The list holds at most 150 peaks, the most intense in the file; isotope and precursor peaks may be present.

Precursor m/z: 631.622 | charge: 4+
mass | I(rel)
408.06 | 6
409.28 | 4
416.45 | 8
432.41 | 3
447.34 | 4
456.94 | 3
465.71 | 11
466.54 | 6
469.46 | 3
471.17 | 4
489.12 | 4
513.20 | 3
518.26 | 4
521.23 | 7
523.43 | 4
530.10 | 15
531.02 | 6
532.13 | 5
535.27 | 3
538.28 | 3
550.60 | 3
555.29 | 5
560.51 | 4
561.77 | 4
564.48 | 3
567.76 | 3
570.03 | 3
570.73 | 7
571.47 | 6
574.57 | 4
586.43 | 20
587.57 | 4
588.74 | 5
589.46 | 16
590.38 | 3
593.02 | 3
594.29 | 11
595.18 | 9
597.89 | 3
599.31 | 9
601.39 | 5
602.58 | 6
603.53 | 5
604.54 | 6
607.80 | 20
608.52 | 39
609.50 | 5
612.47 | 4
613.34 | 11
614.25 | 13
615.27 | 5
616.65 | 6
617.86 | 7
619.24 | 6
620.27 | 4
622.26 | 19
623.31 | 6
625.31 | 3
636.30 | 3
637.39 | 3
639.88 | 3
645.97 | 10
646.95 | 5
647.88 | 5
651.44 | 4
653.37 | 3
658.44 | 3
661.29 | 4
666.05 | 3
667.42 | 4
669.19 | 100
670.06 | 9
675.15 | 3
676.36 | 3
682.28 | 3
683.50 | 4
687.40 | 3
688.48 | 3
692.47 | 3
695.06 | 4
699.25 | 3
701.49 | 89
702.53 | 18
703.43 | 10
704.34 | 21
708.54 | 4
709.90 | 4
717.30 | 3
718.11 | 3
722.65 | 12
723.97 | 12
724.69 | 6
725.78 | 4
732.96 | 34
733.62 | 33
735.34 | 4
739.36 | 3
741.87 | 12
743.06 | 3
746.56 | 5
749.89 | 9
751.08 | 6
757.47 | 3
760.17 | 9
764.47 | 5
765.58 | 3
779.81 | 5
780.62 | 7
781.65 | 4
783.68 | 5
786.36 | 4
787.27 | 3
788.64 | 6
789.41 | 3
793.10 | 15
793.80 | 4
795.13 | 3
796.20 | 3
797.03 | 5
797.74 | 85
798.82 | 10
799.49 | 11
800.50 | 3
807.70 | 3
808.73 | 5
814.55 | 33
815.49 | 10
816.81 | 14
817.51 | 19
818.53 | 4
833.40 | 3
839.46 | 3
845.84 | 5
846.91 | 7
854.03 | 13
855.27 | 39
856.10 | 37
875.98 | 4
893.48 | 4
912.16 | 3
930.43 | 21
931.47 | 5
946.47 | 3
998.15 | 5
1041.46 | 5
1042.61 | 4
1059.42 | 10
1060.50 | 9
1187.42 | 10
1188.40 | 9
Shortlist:
1) IYQLADLLEQPVVNILDGLGIVK (prob. 0.90)
Mods: none | Elemental formula: C117H195N27O34 | Calculated monoisotopic mass: 2522.4360 Da | Matched intensity: 41% | Backbone bonds with an ion: 11 of 22 | Residues whose order the peaks leave open: I1-A5, P11-V13, N14-I15, G18-L19, G20-K23
Annotation: 669.19 -> y13(2+) | 701.49 -> y7 | 797.74 -> y15(2+) | 855.27 -> b15(2+) | 732.96 -> y14(2+) | 814.55 -> y8 | 704.34 -> b6 | 930.43 -> b8 | 586.43 -> y6 | 817.51 -> b7 | 702.53 -> y7 13C | 589.46 -> b5 | 854.03 -> y16(2+) | 723.97 -> y14-18(2+) | 741.87 -> b13(2+) | 815.49 -> y8 13C | 416.45 -> y4 | 931.47 -> b8 13C | 818.53 -> b7 13C | 587.57 -> y6 13C | 590.38 -> b5 13C

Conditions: Species in the dataset: Bathymodiolus thermophilus and Bathymodiolus azoricus. The sample: material: gill tissue. Cleaved with trypsin. The fragment scans are low resolution (about ±0.5 m/z).